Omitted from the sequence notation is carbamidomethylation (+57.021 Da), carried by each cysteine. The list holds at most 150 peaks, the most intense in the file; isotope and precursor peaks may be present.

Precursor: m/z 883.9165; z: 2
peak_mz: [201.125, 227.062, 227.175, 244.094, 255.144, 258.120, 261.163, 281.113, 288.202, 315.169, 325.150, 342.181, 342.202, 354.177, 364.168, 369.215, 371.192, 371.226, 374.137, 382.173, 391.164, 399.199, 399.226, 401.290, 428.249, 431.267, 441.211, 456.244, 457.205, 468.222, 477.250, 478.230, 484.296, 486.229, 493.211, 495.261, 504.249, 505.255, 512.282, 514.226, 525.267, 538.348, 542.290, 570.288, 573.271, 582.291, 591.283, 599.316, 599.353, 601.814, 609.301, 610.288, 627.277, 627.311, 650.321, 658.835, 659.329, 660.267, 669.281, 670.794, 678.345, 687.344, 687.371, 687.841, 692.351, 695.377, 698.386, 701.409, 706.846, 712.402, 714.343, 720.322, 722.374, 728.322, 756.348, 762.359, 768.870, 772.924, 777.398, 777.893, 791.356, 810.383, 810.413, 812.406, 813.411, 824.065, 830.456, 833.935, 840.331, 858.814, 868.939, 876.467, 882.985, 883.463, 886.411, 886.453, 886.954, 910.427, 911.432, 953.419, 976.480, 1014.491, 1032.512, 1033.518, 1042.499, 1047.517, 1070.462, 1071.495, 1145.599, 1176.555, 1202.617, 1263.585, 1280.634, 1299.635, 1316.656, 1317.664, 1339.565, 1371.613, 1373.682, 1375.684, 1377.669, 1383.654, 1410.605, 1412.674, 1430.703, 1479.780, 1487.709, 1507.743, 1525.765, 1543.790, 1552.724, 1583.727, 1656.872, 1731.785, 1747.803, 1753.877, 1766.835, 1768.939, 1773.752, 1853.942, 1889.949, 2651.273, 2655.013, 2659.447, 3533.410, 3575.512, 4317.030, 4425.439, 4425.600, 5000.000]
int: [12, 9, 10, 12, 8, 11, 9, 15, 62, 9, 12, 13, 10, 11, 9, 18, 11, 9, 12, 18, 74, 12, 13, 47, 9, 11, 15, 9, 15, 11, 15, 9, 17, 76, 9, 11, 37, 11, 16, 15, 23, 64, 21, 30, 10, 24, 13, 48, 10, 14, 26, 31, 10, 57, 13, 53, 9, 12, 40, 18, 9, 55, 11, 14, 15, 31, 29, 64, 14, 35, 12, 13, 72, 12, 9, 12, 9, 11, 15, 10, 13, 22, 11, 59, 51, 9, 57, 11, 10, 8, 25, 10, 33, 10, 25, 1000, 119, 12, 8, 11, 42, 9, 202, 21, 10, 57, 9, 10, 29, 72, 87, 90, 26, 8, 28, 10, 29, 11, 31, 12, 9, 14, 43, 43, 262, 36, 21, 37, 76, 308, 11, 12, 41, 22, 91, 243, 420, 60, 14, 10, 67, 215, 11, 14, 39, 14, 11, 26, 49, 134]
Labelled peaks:
399.199,y3 +DHK
486.229,y4 +S
599.316,y5 +L
698.386,y6 +V
976.480,y8 +YD
1047.517,y9 +A
1176.555,y10 +E
1263.585,y11 +S
810.383,y14²⁺ +NEL
391.164,b3 +FNE
504.249,b4 +L
591.283,b5 +S
720.322,b6 +E
791.356,b7 +A
382.173,y3-NH3
468.222,y4-H2O
582.291,y5-NH3
1487.709,y13-H2O
374.137,b3-NH3
573.271,b5-H2O
1766.835,prec
505.255,b4 isotope
Peptide: FNELSEAYDVLSDHK
How sure: very likely
Other contenders: none found
Mods: none
Error: +1.4 ppm
Backbone bonds with an ion: 10 of 14
Stretches of unproven order: N2-E3, Y8-D9, D13-K15

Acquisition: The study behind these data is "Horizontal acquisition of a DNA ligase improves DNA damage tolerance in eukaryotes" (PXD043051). Taxon: Adineta vaga. Protease: trypsin. MS used: timsTOF Pro.